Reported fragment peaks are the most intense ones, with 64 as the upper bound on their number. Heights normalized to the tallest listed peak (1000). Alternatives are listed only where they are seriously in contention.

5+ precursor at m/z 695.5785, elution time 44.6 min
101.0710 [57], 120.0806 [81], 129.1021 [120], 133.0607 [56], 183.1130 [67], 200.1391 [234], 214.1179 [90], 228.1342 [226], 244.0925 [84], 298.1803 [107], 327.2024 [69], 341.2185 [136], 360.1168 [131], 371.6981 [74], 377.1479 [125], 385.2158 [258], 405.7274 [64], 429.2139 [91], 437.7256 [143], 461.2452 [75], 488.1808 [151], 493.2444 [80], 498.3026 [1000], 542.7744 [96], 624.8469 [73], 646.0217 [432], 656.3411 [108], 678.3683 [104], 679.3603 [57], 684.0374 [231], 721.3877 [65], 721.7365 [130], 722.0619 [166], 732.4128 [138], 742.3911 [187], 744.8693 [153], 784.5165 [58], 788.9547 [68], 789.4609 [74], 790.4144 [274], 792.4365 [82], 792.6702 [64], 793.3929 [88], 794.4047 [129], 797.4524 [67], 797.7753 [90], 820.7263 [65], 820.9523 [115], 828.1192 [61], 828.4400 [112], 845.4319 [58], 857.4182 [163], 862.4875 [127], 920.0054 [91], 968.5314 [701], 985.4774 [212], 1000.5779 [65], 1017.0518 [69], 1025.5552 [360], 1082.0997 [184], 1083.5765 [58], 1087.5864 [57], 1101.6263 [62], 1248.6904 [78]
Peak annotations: y7 784.5165 | y9 1000.5779 | y10 1101.6263 | y11 1248.6904 | y11 2+ 624.8469 | y13 2+ 732.4128 | y14 2+ 788.9547 | y15 2+ 862.4875 | y16 2+ 920.0054 | y17 2+ 968.5314 | y17 3+ 646.0217 | y18 2+ 1025.5552 | y18 3+ 684.0374 | y19 2+ 1082.0997 | y19 3+ 721.7365 | y21 3+ 797.4524 | b3 385.2158 | b4 498.3026 | b5 2+ 298.1803 | b6 742.3911 | b6 2+ 371.6981 | b7 857.4182 | b7 2+ 429.2139 | b8 985.4774 | b8 2+ 493.2444 | b9 2+ 542.7744 | b11 2+ 656.3411 | y18-NH3 2+ 1017.0518 | internal QV-CO 200.1391 | internal VN 214.1179 | internal QV 228.1342 | internal DQ 244.0925 | internal VNL 327.2024 | internal NLL 341.2185 | internal PM[Oxidation]DQ 488.1808 | imm Q 101.0710 | imm F 120.0806 | y14 2+ M+1 789.4609
Candidate: RLDIPM[Oxidation]DQVNLLNPDFLSKFTSETGKILPR
Confidence in the match: very strong, 99%
Modifications: oxidation on M6 | Elemental formula: C155H253N41O47S | Species: Akkermansia muciniphila | Residues whose order the peaks leave open: R1-D3, N10-L11, S18-K19, S22-E23, T24-R30

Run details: Taxonomy: Akkermansia muciniphila ATCC BAA-835. Experimental condition: strain: MucT (ATCC BAA-835); material: cells; medium: basal medium; treatment: vehicle control; time: 21 h. The enzyme used for digestion was trypsin. Instrument: Orbitrap Exploris 480 (fragmentation by HCD).